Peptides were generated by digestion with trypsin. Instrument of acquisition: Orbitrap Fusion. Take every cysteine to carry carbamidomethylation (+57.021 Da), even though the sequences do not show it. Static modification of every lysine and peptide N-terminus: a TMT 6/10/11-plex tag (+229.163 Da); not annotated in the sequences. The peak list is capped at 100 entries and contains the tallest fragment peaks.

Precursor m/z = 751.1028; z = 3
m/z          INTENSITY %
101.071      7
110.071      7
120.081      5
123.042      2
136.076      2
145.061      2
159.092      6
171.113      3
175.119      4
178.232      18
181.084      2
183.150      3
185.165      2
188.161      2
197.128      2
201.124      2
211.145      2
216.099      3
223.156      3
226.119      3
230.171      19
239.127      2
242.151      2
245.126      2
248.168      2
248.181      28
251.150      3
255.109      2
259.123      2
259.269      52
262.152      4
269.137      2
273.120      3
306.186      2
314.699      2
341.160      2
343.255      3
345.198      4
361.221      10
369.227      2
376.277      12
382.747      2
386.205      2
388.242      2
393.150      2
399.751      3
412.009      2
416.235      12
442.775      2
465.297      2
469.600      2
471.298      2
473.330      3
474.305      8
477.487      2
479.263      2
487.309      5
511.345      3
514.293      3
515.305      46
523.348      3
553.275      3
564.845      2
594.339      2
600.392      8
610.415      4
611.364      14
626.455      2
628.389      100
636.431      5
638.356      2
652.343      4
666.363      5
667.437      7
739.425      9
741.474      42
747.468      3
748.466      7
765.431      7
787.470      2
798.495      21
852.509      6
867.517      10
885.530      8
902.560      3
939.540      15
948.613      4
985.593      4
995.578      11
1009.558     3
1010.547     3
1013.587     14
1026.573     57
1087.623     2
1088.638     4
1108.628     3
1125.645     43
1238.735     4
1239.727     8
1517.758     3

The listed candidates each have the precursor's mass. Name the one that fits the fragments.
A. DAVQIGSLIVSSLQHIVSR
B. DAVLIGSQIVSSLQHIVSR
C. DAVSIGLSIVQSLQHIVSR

Answer B: DAVLIGSQIVSSLQHIVSR. b and y ions with a match: 17 for A, 21 for B and 14 for C.

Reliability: confident
Fragment assignments: y1 175.119; y2 262.152; y3 361.221; y4 474.305; y5 611.364; y5^2 306.186; y6 739.425; y7 852.509; y8 939.540; y9 1026.573; y10 1125.645; y11 1238.735; b1 345.198; b2 416.235; b3 515.305; b4 628.389; b5 741.474; b6 798.495; b7 885.530; b8 1013.587; b17^2 995.578; y2-17 245.126; y5-17 594.339; b7-18 867.517; a2 388.242; a3 487.309; a4 600.392; a8 985.593; int. GS 145.061; int. AV 171.113; int. SL 201.124; int. SQ 216.099; int. HI-28 223.156; int. QI 242.151; int. HI 251.150; int. GSQ-18 255.109; int. GSQ 273.120; int. IGSQ 386.205; Imm-Q 101.071; Imm-H 110.071; intact tag 230.171